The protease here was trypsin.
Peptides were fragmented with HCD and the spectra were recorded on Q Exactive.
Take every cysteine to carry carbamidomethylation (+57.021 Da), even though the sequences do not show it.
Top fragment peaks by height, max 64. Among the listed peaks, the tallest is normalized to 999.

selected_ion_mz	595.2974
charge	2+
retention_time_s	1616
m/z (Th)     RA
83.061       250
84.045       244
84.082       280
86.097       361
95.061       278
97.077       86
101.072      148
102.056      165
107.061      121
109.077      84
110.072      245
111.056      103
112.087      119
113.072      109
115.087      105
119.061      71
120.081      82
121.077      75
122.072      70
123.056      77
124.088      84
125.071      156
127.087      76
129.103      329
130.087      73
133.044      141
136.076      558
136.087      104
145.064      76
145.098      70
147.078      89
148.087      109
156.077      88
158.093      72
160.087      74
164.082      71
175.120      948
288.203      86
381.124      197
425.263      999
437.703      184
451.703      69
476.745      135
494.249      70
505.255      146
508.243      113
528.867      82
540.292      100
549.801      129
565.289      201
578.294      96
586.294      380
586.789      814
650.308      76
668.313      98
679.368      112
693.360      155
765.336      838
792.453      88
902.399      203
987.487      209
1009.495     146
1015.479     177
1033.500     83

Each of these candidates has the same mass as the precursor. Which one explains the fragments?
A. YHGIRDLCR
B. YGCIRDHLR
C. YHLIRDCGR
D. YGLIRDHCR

Option B, YGCIRDHLR. Matching the b and y ions to the spectrum gives 3 for A, 11 for B, 3 for C and 3 for D.

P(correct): 0.90
Interpreted peaks:
- imm L/I, 86.097
- imm H, 110.072
- imm R-NH3, 112.087
- imm C(cam), 133.044
- imm Y, 136.076
- y1-NH3, 158.093
- y1, 175.120
- y2, 288.203
- b3, 381.124
- y3, 425.263
- b7^2+, 451.703
- y7-NH3^2+, 476.745
- y8-NH3^2+, 505.255
- b8^2+, 508.243
- y4, 540.292
- prec-H2O^2+, 586.294
- prec-NH3^2+, 586.789
- b5, 650.308
- y5-NH3, 679.368
- b6, 765.336
- y6-NH3, 792.453
- b7, 902.399
- a8, 987.487
- y8-NH3, 1009.495
- b8, 1015.479